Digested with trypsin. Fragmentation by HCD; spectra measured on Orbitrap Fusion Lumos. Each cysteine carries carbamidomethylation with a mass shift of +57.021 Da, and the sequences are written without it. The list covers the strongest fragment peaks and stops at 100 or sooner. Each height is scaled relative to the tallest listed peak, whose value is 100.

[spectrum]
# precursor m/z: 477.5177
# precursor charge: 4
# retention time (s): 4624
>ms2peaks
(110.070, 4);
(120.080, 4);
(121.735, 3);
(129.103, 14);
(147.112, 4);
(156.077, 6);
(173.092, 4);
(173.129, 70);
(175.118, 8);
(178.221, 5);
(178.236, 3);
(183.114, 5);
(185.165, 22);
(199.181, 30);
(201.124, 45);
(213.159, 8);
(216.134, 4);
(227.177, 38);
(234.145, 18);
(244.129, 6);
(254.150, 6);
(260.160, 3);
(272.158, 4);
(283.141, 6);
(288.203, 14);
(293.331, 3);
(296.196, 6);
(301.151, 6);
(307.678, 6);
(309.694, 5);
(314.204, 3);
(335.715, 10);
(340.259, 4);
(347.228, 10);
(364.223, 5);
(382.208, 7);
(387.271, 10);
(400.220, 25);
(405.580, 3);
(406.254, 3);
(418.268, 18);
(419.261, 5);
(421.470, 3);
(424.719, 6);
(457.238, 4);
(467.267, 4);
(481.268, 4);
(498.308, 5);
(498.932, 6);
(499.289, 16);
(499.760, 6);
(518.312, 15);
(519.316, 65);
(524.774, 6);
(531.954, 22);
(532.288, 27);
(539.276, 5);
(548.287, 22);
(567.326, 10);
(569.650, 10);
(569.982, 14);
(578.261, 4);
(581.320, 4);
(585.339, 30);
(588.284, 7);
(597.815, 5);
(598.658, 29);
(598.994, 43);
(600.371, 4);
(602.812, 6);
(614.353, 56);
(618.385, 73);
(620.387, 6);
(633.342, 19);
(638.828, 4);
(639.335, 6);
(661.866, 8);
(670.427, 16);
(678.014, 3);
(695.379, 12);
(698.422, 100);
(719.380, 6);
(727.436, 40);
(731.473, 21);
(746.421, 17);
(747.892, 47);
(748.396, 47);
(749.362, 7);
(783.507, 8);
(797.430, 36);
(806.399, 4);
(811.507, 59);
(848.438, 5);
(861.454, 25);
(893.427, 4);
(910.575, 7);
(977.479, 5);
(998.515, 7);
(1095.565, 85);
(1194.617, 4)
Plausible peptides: {"LSLVGDKVPHDLDMVLR": "almost certain, 99%"}
PTMs: none | Precursor mass error: +3.7 ppm | Observed mass: 1906.042 Da | Order taken from the database: none
What each peak is: y1 = 175.118; y2 = 288.203; y3 = 387.271; y4 = 518.312; y5 = 633.342; y6 = 746.421; y7 = 861.454; y8 = 998.515; y8^2 = 499.760; y9 = 1095.565; y9^2 = 548.287; y10 = 1194.617; y10^2 = 597.815; y11^2 = 661.866; y12^2 = 719.380; y13^2 = 747.892; y13^3 = 498.932; y14^2 = 797.430; y14^3 = 531.954; y15^3 = 569.650; y16^3 = 598.658; b2 = 201.124; b3 = 314.204; b11^2 = 581.320; b13^2 = 695.379; y9-18^2 = 539.276; b2-18 = 183.114; b3-18 = 296.196; a2 = 173.129; GDK internal = 301.151; VGDK internal = 400.220; PHDLD internal = 578.261; immonium H = 110.070; y14^3+i = 532.288; y15^3+i = 569.982; y16^3+i = 598.994; y13^2+i = 748.396
Apparently also in the isolation window: IRVESLLVTAISK, 3+, precursor 476.97. Ions: y1 = 147.112; y2 = 234.145; y3 = 347.228; y4 = 418.268; b4 = 498.308; y5 = 519.316; b5 = 585.339; y6 = 618.385; b6 = 698.422; y7 = 731.473; b7 = 811.507; b8 = 910.575